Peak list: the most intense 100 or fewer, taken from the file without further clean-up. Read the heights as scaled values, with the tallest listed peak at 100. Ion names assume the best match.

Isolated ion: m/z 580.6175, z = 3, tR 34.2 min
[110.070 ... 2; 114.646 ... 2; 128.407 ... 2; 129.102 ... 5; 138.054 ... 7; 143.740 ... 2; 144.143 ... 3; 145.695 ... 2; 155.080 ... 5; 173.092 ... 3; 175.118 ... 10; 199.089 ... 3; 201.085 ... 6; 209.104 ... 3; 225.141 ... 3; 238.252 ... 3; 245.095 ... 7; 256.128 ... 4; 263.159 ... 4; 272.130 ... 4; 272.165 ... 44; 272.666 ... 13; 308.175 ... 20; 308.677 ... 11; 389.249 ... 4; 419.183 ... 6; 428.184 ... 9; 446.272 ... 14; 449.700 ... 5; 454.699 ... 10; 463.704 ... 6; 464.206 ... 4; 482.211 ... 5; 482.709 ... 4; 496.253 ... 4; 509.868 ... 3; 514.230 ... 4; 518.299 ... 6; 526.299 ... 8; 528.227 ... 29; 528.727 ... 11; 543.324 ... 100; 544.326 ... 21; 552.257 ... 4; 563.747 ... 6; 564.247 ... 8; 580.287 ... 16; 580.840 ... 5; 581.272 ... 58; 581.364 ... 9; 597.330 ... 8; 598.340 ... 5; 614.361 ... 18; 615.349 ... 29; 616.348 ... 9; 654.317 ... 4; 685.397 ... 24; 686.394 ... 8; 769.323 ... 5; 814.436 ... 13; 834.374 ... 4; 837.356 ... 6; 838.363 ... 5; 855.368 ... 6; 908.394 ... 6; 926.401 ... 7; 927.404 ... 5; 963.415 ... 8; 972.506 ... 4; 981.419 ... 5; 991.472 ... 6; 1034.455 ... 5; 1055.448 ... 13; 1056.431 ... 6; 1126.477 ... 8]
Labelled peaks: imm H at 110.07 | int PG at 155.08 | int AE-CO at 173.09 | y1 at 175.12 | int AE at 201.09 | b2 at 245.10 | int PGT at 256.13 | y5-H2O 2+ at 263.16 | y5 2+ at 272.17 | y5 2+ iso1 at 272.67 | y3 at 389.25 | b8-H2O 2+ at 419.18 | b8 2+ at 428.18 | y4 at 446.27 | b9-H2O 2+ at 454.70 | b9 2+ at 463.70 | b9 2+ iso1 at 464.21 | y5-NH3 at 526.30 | b10 2+ at 528.23 | b10 2+ iso1 at 528.73 | y5 at 543.32 | y5 iso1 at 544.33 | b5 at 552.26 | b11 2+ at 563.75 | b11 2+ iso1 at 564.25 | y6-NH3 at 597.33 | y6 at 614.36 | y13-H2O 2+ at 654.32 | y7 at 685.40 | y8 at 814.44 | b8-H2O at 837.36 | b8-H2O iso1 at 838.36 | b8 at 855.37 | b9-H2O at 908.39 | b9 at 926.40 | b9 iso1 at 927.40 | y10 at 972.51 | b10 at 1055.45 | b11 at 1126.48
Putative IDs:
* [Delta:H(2)C(2)]-AM[Oxidation]IGHTDSAEAAPGTIR [85%]
Mods: an acetaldehyde adduct on the N-terminus and oxidation on M2; Precursor error: -0.1 ppm; Matched intensity: 62%; Bond coverage: 11 of 16; Protein match: Nucleoside diphosphate kinase, mitochondrial (NME4, O00746); Organism: Homo sapiens

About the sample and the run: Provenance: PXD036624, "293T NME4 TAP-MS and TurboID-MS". The biological material was derived from Homo sapiens. The sample: strain: HEK293T; material: cells; treatment: bait: NME4. Enzyme: trypsin. For these measurements the instrument was Q Exactive HF and fragmentation was done by HCD.